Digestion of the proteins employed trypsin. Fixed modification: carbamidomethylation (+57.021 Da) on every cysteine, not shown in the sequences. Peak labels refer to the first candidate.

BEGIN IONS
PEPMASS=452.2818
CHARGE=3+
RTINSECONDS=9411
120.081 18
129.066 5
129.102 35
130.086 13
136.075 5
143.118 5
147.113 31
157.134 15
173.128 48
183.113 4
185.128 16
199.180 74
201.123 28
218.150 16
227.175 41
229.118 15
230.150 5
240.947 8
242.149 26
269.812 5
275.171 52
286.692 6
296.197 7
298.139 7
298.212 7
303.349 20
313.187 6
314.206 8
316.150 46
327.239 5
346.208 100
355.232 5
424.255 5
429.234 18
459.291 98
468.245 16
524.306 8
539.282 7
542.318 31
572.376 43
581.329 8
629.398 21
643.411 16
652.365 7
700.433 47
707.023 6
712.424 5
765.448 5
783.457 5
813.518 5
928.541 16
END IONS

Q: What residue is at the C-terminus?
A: Lysine, symbol K.

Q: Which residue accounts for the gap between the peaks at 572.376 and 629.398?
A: The match is glycine (G): gap 57.022, residue mass 57.021.

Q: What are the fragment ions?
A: y1 = 147.113, y2 = 218.150, y3 = 275.171, y4 = 346.208, y5 = 459.291, y5++ = 230.150, y6 = 572.376, y6++ = 286.692, y7 = 629.398, y8 = 700.433, y9 = 813.518, y10 = 928.541, b2 = 227.175, b3 = 314.206, b5 = 542.318, b8 = 783.457, y1-H2O = 129.102, y1-NH3 = 130.086, y2-NH3 = 201.123, b3-H2O = 296.197, b5-H2O = 524.306, b8-H2O = 765.448, a2 = 199.180, internal AG = 129.066, internal LA-CO = 157.134, internal LA = 185.128, internal LD = 229.118, internal LAG = 242.149, internal SLD-H2O = 298.139, internal LLA = 298.212, internal LAGA = 313.187, internal SLD = 316.150, internal LAGL = 355.232, internal LSLD = 429.234

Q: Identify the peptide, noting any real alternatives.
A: LLSLDLAGLLAGAK
ID confidence: 0.99
Other possibilities: nothing close

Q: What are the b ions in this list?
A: b2, b3, b5 and b8.

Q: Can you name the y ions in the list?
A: y1, y2, y3, y4, y5, y6, y7, y8, y9 and y10.

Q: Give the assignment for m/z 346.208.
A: m/z 346.208, ion y4, the last 4 residues (AGAK), charge 1+.

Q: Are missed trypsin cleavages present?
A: No.